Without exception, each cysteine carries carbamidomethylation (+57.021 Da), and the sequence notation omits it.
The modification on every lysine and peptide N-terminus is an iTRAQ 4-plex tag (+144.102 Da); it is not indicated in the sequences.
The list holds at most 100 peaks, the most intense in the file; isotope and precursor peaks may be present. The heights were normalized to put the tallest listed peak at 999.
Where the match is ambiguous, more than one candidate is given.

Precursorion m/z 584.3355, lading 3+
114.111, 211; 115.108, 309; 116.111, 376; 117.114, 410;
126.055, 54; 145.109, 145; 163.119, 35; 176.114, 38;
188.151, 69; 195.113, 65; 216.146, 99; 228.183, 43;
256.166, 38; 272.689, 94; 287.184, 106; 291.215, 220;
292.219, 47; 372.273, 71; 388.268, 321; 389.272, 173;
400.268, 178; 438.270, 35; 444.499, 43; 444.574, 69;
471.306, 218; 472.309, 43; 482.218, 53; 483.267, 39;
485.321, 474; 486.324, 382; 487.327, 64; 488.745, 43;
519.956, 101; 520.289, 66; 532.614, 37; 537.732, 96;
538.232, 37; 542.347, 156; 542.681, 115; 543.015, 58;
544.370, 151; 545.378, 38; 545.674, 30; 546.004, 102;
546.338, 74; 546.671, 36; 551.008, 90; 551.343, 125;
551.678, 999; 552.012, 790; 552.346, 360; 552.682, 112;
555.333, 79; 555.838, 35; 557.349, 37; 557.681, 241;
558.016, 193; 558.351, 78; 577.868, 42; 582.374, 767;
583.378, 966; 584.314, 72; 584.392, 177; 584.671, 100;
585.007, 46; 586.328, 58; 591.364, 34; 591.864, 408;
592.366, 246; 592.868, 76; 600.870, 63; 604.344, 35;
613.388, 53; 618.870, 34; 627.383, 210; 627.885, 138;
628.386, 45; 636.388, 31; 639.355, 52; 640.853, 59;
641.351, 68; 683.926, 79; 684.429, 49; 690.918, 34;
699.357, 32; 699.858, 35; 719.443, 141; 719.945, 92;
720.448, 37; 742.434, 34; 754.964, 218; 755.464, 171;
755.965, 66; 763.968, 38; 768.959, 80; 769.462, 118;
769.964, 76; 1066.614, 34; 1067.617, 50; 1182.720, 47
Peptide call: AALAPAKES[Phospho]PRK, probability 0.99
Mods: phosphorylation on S9; Calculated mass: 1749.9868 Da; Intensity explained: 50%; Bonds covered: 6 of 11; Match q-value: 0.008; Organism: Homo sapiens
Peaks accounted for: 114.111 is reporter ion; 115.108 is reporter ion; 116.111 is reporter ion; 117.114 is reporter ion; 145.109 is intact tag; 188.151 is a1; 216.146 is b1; 256.166 is ALA internal; 272.689 is y3(2+); 287.184 is b2; 291.215 is y1; 292.219 is y1 iso1; 372.273 is a3; 400.268 is b3; 471.306 is b4; 472.309 is b4 iso1; 544.370 is y3; 545.378 is y3 iso1; 551.678 is precursor-98(3+); 552.012 is precursor-98(3+) iso1; 552.346 is precursor-98(3+) iso2; 552.682 is precursor-98(3+) iso3; 555.333 is b9-98(2+); 555.838 is b9-98(2+) iso1; 591.864 is y8-98(2+); 592.366 is y8-98(2+) iso1; 592.868 is y8-98(2+) iso2; 613.388 is y4-98; 627.383 is y9-98(2+); 627.885 is y9-98(2+) iso1; 628.386 is y9-98(2+) iso2; 640.853 is y8(2+); 641.351 is y8(2+) iso1; 683.926 is y10-98(2+); 684.429 is y10-98(2+) iso1; 719.443 is y11-98(2+); 719.945 is y11-98(2+) iso1; 720.448 is y11-98(2+) iso2; 742.434 is y5-98; 1182.720 is y8-98

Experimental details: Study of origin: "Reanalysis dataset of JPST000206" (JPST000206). Species sampled: Homo sapiens. The digestion used trypsin. Data were collected on LTQ Orbitrap Velos.